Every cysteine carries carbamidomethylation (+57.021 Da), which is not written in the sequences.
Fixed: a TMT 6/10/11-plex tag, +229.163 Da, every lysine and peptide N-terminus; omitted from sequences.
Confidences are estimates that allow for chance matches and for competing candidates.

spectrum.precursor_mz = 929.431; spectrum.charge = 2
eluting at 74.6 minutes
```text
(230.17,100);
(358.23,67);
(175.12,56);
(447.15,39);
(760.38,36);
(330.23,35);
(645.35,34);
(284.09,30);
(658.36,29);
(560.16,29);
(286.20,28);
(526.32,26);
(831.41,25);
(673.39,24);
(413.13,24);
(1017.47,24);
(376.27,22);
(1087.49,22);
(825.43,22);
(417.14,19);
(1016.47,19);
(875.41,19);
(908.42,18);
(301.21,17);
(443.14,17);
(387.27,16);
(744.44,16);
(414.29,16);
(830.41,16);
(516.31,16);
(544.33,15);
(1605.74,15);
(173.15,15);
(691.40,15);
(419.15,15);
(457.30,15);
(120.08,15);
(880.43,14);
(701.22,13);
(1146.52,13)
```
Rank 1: QVS(ph)FPDDDEEIVR [very high, 99%]
Molecular formula: C74[13C]4H122N18[15N]O31P; Share of listed intensity explained: 49%; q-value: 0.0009; Protein match: Sprouty-related, EVH1 domain-containing protein 2 (SPRED2, Q7Z698); Residues: 204-216
What each peak is: 120.08 (imm. F), 175.12 (y1), 230.17 (whole tag), 330.23 (a1), 358.23 (b1), 387.27 (y3), 443.14 (internal-PDDD), 457.30 (b2), 516.31 (y4), 526.32 (b3-H3PO4), 673.39 (b4-H3PO4), 701.22 (internal-PDDDEE), 760.38 (y6), 875.41 (y7), 880.43 (p-H3PO4^2), 1087.49 (y9)

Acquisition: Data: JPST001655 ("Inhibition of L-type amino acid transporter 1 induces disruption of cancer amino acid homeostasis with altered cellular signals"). The analysed material came from Homo sapiens. Experimental condition: material: biliary tract cancer cells; strain: KKU-100; time: 15 min; extract: Fe(III)-IMAC phosphopeptide enrichment. Digestion of the proteins employed trypsin. Measured on Q Exactive.